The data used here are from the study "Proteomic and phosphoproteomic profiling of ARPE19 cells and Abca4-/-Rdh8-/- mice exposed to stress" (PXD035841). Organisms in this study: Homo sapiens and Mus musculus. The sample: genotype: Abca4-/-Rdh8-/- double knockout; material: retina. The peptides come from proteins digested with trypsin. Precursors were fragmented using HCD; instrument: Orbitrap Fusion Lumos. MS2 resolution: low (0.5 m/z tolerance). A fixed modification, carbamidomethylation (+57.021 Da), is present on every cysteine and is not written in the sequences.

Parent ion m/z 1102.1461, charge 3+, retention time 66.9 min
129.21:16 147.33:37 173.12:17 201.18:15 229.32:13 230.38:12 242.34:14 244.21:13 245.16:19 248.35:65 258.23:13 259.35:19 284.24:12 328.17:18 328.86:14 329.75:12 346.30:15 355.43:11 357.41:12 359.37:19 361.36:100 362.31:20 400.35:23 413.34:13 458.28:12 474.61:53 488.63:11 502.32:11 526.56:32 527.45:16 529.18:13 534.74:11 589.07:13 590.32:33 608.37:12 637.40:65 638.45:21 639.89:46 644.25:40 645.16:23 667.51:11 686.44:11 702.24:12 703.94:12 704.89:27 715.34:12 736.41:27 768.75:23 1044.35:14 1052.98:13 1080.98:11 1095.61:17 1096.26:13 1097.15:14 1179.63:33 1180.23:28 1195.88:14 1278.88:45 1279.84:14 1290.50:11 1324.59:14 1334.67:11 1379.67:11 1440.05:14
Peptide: RQDEDYDEQVEESLQDEDDNDVYILTK as its M+1 isotope
Posterior probability: 65%
Lower-ranked matches: RQDEDYDEQVEESLQ[Deamidated]DEDDNDVYILTK - 20%
A deamidated peptide is hard to tell from a heavier isotope of the unmodified one.
Observed mass: 3303.416 Da (M+1 peak)
Assignments for the leading candidate:
129.21 16 a1 or y1-H2O
147.33 37 y1
173.12 17 unassigned
201.18 15 unassigned
229.32 13 unassigned
230.38 12 unassigned
242.34 14 unassigned
244.21 13 unassigned
245.16 19 unassigned
248.35 65 y2
258.23 13 unassigned
259.35 19 unassigned
284.24 12 unassigned
328.17 18 unassigned
328.86 14 unassigned
329.75 12 unassigned
346.30 15 unassigned
355.43 11 unassigned
357.41 12 unassigned
359.37 19 unassigned
361.36 100 y3
362.31 20 y3 iso1
400.35 23 b3
413.34 13 unassigned
458.28 12 unassigned
474.61 53 y4
488.63 11 unassigned
502.32 11 unassigned
526.56 32 b8++
527.45 16 unassigned
529.18 13 unassigned
534.74 11 unassigned
589.07 13 unassigned
590.32 33 b9++
608.37 12 unassigned
637.40 65 y5
638.45 21 y5 iso1
639.89 46 b10++
644.25 40 b5
645.16 23 unassigned
667.51 11 unassigned
686.44 11 unassigned
702.24 12 unassigned
703.94 12 unassigned
704.89 27 unassigned
715.34 12 unassigned
736.41 27 y6
768.75 23 unassigned
1044.35 14 unassigned
1052.98 13 unassigned
1080.98 11 unassigned
1095.61 17 unassigned
1096.26 13 parent-H2O+++
1097.15 14 unassigned
1179.63 33 b9
1180.23 28 unassigned
1195.88 14 y10
1278.88 45 b10
1279.84 14 b10 iso1
1290.50 11 unassigned
1324.59 14 y11
1334.67 11 unassigned
1379.67 11 unassigned
1440.05 14 y12